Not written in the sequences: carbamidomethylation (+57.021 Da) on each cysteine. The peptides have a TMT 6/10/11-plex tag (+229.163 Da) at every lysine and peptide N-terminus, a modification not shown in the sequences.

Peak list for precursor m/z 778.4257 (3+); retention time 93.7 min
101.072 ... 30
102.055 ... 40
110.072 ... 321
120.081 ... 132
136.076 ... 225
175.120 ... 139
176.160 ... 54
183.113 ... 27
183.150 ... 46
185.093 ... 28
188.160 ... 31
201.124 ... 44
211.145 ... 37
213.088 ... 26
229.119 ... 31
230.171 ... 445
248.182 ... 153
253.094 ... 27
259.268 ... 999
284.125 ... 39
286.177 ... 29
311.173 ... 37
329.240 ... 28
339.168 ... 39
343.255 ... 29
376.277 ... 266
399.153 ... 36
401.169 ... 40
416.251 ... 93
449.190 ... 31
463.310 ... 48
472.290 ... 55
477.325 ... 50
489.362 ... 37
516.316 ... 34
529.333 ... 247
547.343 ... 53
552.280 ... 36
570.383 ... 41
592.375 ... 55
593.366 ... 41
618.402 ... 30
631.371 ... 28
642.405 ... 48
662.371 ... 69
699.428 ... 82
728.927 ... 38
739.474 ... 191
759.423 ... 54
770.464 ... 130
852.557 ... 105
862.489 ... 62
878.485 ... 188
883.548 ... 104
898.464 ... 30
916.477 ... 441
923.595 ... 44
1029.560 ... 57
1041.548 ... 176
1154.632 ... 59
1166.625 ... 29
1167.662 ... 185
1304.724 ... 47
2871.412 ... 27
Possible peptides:
1. WLPIIAEN(deam)HLPSSEILDR (prob. 98%)
Modifications: deamidation on N8; Bonds covered: 10 of 17; Protein: Putative ring-cleaving dioxygenase MhqE (mhqE, O34543)
Assigned peaks: tag ion = 230.171, y8 = 916.477, imm. H = 110.072, b2 = 529.333, b4 = 739.474, b8 = 1167.662, y1 = 175.120, b5 = 852.557, b1 = 416.251, y9 = 1029.560, b9 = 1304.724, b6 = 923.595, internal-PSSE = 401.169, imm. E = 102.055, y4 = 516.316, y8-H2O = 898.464, y10 = 1166.625

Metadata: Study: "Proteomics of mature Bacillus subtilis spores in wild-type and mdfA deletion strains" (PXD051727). The sample under study is from Bacillus subtilis PY79. Sample conditions: strain: PY79; material: mature spores; extract: high pH reversed-phase peptide fraction; fraction: 4. Peptides were produced with trypsin as the protease. MS/MS acquired on Orbitrap Fusion.